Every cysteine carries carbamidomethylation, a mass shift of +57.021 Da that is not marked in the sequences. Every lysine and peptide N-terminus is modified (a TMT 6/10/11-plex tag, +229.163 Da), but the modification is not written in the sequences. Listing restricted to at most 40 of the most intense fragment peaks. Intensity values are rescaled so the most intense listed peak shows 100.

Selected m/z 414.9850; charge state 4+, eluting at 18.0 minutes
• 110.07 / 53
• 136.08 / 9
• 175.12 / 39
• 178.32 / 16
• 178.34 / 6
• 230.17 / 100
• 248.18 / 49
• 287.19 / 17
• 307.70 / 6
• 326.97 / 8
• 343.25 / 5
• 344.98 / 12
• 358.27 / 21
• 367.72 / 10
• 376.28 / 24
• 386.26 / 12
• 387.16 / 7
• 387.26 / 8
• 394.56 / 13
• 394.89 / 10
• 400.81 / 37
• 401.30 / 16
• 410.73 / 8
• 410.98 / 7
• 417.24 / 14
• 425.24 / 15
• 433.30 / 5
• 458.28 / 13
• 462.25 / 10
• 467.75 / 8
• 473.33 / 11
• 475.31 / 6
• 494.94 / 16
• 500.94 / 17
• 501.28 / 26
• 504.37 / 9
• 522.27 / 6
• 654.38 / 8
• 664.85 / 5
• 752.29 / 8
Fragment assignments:
110.07 Imm-H
175.12 y1
230.17 cleaved tag
307.70 b3^2
343.25 b1
367.72 y4^2
410.73 precursor-NH3^4
410.98 precursor-NH3^4 M+1
425.24 y5^2
458.28 b2
462.25 b6^2
494.94 b9^3
522.27 y7^2
654.38 b4-NH3
Top candidate: LDRGHDKSDR (prob. 0.99)
Modified residues: only the fixed ones
Elemental formula: C63[13C]8H119N21[15N]2O22
Calculated monoisotopic mass: 1655.9109 Da
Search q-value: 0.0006
Protein: Polyglutamine-binding protein 1 (PQBP1, O60828)
Species: Homo sapiens
Precursor neutral mass: 1655.911 Da
Residues the ladder does not order: G4-H5, K7-D9

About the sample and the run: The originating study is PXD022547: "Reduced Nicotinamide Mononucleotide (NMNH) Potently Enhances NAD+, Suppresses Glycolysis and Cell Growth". The sample is from Homo sapiens. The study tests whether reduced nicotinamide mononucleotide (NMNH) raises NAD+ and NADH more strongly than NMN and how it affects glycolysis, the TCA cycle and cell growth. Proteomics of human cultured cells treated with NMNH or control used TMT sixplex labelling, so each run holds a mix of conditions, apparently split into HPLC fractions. Recorded for this sample: material: cultured cells. For digestion, trypsin was used. Mass spectrometer Orbitrap Fusion Lumos, fragmentation HCD.